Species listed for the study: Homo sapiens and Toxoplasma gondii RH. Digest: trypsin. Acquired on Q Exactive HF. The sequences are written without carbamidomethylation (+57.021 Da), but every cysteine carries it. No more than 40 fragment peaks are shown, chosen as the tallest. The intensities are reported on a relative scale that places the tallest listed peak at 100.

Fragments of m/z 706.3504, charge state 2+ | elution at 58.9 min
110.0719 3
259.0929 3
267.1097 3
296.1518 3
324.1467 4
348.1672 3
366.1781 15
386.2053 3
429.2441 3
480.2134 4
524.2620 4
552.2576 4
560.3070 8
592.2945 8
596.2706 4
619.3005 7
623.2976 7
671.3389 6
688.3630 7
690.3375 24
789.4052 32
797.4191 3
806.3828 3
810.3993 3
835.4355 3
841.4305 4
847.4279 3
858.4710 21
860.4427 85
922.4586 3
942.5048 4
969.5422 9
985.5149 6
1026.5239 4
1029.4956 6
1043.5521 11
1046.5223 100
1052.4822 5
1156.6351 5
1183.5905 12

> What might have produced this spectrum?
VEHWAVAMQQGR
Assignment confidence: 0.99

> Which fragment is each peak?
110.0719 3 Imm-H
259.0929 3 n/a
267.1097 3 internal EH
296.1518 3 internal HW-CO
324.1467 4 internal HW
348.1672 3 b3-H2O
366.1781 15 b3
386.2053 3 n/a
429.2441 3 n/a
480.2134 4 n/a
524.2620 4 a4
552.2576 4 b4
560.3070 8 n/a
592.2945 8 y10++
596.2706 4 n/a
619.3005 7 y5
623.2976 7 b5
671.3389 6 n/a
688.3630 7 n/a
690.3375 24 y6
789.4052 32 y7
797.4191 3 n/a
806.3828 3 n/a
810.3993 3 n/a
835.4355 3 n/a
841.4305 4 n/a
847.4279 3 n/a
858.4710 21 n/a
860.4427 85 y8
922.4586 3 n/a
942.5048 4 n/a
969.5422 9 n/a
985.5149 6 n/a
1026.5239 4 n/a
1029.4956 6 y9-NH3
1043.5521 11 n/a
1046.5223 100 y9
1052.4822 5 n/a
1156.6351 5 n/a
1183.5905 12 y10